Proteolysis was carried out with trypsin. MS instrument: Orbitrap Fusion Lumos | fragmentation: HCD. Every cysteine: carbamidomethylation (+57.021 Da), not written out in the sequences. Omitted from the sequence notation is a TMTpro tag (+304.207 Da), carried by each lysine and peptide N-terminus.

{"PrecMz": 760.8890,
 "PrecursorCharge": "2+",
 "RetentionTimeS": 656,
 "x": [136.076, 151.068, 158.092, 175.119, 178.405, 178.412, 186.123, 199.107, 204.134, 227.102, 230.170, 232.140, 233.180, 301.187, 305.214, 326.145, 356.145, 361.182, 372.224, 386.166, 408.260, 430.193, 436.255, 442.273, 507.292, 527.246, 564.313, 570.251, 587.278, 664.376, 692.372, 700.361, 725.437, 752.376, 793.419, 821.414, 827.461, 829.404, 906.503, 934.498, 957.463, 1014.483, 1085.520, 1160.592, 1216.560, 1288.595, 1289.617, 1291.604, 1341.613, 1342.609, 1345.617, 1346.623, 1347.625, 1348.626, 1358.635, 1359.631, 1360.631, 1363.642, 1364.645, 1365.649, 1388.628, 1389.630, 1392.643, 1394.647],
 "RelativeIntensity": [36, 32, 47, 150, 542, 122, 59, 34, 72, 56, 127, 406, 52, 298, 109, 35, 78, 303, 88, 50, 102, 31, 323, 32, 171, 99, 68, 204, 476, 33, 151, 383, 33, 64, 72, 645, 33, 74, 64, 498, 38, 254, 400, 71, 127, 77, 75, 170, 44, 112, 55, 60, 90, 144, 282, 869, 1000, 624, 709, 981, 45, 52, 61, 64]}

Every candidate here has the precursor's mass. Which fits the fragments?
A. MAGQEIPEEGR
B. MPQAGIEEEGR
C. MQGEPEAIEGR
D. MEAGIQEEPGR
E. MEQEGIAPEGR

Candidate A. b and y ions with a match: 16 for A, 7 for B, 9 for C, 7 for D and 7 for E.

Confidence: 99%
Explained peaks: 175.119 is y1; 232.140 is y2; 361.182 is y3; 587.278 is y5; 700.361 is y6; 829.404 is y7; 957.463 is y8; 1014.483 is y9; 1085.520 is y10; 436.255 is b1; 507.292 is b2; 564.313 is b3; 692.372 is b4; 821.414 is b5; 934.498 is b6; 1160.592 is b8; 158.092 is y1-NH3; 570.251 is y5-NH3; 408.260 is a1; 664.376 is a4; 793.419 is a5; 906.503 is a6; 752.376 is parent-NH3++; 356.145 is int(PEE); 386.166 is int(AGQE); 305.214 is tag ion